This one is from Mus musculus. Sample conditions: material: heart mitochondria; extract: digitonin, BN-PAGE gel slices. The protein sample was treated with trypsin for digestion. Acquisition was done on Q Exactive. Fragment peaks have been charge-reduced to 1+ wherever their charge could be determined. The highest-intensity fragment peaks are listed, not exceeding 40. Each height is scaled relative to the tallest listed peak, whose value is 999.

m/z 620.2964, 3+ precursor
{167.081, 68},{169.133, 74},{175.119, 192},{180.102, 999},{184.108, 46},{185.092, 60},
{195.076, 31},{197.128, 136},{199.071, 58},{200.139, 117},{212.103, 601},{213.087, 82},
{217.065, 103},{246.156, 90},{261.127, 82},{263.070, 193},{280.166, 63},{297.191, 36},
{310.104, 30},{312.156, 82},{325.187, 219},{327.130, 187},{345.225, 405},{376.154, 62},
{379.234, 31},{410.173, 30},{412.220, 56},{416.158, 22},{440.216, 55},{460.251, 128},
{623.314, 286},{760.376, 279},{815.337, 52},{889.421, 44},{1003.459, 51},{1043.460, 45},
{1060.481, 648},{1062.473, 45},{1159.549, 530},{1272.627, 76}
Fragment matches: {"y1": 175.119, "internal-PN-CO": 184.108, "internal-DP-CO": 185.092, "b2-CH4SO": 197.128, "internal-PN": 212.103, "internal-DP": 213.087, "y2": 246.156, "b2": 261.127, "internal-M(ox)D": 263.070, "b3-CH4SO": 312.156, "internal-PNI": 325.187, "internal-DPN": 327.130, "y3": 345.225, "b3": 376.154, "internal-HYD": 416.158, "internal-DPNI": 440.216, "y4": 460.251, "y5": 623.314, "y6": 760.376, "y7": 889.421, "y8": 1003.459, "y9-NH3": 1043.460, "y9": 1060.481, "y10": 1159.549, "y11": 1272.627}
Candidates:
* IM(ox)DPNIVGNEHYDVAR - 99%
Formula: C79H123N23O27S; Monoisotopic mass: 1857.8679 Da; Precursor mass error: -0.3 ppm; Protein match: ATP synthase F(1) complex catalytic subunit beta, mitochondrial (Atp5f1b, P56480); Species: Mus musculus; Observed mass: 1857.867 Da